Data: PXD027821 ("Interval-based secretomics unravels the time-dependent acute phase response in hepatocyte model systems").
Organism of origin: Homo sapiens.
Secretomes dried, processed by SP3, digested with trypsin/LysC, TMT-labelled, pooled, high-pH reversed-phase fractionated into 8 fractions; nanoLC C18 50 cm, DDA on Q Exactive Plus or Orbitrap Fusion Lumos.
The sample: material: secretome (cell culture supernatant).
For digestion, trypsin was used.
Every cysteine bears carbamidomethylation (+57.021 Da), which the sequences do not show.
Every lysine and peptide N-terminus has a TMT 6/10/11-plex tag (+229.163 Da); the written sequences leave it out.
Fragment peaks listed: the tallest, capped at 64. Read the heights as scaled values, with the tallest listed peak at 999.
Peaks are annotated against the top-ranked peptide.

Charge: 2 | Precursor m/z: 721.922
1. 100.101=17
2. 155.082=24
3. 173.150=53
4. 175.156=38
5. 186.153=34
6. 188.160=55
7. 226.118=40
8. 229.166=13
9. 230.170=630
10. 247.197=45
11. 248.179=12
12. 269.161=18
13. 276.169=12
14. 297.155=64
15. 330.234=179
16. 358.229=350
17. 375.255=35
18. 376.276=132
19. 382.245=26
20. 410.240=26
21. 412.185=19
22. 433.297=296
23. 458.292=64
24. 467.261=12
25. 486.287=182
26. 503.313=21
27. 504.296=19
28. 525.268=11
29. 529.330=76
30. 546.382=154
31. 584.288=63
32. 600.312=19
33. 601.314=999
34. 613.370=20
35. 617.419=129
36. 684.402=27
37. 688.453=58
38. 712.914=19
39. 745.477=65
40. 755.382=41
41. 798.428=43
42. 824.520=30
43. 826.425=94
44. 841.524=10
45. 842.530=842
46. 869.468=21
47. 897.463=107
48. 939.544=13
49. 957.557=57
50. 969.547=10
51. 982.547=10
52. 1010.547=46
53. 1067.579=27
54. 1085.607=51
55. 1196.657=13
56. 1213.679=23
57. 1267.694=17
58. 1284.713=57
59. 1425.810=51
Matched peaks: y1+ +K 376.276 | y2+ +G 433.297 | y3+ +L 546.382 | y4+ +A 617.419 | y5+ +A 688.453 | y6+ +G 745.477 | y7+ +P 842.530 | y8+ +D 957.557 | y9+ +Q 1085.607 | b1+ +Q 358.229 | b2+ +Q 486.287 | b3+ +D 601.314 | b5+ +PG 755.382 | b6+ +A 826.425 | b7+ +A 897.463 | b8+ +L 1010.547 | y8-H2O+ 939.544 | b3-NH3+ 584.288 | a1+ 330.234 | a2+ 458.292 | a6+ 798.428 | a7+ 869.468 | a8+ 982.547 | parent-H2O++ 712.914 | PG internal 155.082 | PGA internal 226.118 | PGAA internal 297.155 | PGAAL internal 410.240 | PGAALG internal 467.261 | tag ion 230.170
Proposed peptide: QQDPGAALGK
Confidence in the match: 99%
Next best: none found
Elemental formula: C57[13C]8H109N15[15N]2O19
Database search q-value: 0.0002
Taxon: Homo sapiens
Observed mass: 1441.829 Da
Residues the ladder does not order: none